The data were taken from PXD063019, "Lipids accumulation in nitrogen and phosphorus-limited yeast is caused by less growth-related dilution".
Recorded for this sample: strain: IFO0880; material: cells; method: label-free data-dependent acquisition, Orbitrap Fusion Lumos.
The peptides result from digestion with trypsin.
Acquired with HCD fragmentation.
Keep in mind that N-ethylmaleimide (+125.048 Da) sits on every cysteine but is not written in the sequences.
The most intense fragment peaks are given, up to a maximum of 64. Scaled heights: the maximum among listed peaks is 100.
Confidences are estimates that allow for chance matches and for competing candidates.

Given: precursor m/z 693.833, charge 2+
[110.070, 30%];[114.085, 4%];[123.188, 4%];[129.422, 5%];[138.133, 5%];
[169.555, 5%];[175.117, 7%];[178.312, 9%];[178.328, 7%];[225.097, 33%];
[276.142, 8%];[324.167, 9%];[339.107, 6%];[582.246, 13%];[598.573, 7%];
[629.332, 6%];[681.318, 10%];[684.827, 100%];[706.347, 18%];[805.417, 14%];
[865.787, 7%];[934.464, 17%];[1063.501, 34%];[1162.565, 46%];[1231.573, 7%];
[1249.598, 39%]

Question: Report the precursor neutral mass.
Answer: Computed: 1385.651 Da. Method: (m/z − 1.00728) × 2.

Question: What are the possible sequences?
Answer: HSVEEVSSSGGGVR
Probability correct: 99%
Not ruled out: none

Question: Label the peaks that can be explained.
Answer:
mz,ion
175.117,y(1)
706.347,y(8)
805.417,y(9)
934.464,y(10)
1063.501,y(11)
1162.565,y(12)
1249.598,y(13)
225.097,b(2)
324.167,b(3)
582.246,b(5)
681.318,b(6)
1231.573,y(13)-H2O
684.827,parent-H2O^2+
110.070,imm. H

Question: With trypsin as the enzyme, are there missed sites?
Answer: None.

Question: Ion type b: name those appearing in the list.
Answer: b2, b3, b5 and b6.

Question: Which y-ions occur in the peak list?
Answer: y1, y8, y9, y10, y11, y12 and y13.